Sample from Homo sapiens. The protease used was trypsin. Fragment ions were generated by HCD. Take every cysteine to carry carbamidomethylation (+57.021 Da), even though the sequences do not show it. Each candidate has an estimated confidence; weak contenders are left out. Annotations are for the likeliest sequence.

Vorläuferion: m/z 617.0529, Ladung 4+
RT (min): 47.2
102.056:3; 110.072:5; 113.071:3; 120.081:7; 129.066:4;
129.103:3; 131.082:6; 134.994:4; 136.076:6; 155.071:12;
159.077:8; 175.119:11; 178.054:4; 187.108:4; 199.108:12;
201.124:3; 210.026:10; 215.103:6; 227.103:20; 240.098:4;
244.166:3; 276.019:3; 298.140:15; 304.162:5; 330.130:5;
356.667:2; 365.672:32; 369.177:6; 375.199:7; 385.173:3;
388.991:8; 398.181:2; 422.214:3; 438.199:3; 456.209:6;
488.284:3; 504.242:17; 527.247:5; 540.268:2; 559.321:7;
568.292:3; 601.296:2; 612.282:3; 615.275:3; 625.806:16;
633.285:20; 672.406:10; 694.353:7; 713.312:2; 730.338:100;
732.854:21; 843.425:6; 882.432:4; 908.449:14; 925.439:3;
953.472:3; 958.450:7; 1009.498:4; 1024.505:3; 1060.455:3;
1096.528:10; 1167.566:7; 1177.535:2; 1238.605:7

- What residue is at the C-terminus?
  R = arginine.

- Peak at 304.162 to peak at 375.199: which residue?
  Observed difference: 71.037. Matching residue: alanine (A). Residue mass: 71.037.

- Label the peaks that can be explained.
  y1 +R = 175.119, y2 +E = 304.162, y3 +A = 375.199, y4 +E = 504.242, y5 +E = 633.285, y6 +P = 730.338, y6^2 = 365.672, y7 +L = 843.425, y7^2 = 422.214, y8 +D = 958.450, b2 +AS = 159.077, b4 +PE = 385.173, b5 +A = 456.209, b6 +A = 527.247, y5-H2O = 615.275, y6-NH3 = 713.312, y6-H2O^2 = 356.667, y20-H2O^2 = 1096.528, b5-H2O = 438.199, b18-NH3^2 = 908.449, a2 = 131.082, int DV-CO = 187.108, int TP = 199.108, int DV = 215.103, int PE = 227.103, int PEA = 298.140, int DVD = 330.130, int PEAA = 369.177, int PIDVD = 540.268, int PRDPID = 694.353, E immonium = 102.056

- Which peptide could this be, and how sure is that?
  ASPEAASTPRDPIDVDLPEEAER, 0.99
Likely interfering peptide: RDTVETSSDSVIAEIAR/3 at m/z 616.98, with y4 = 488.284, y5 = 559.321, b5 = 601.296, y6 = 672.406, b11 = 1177.535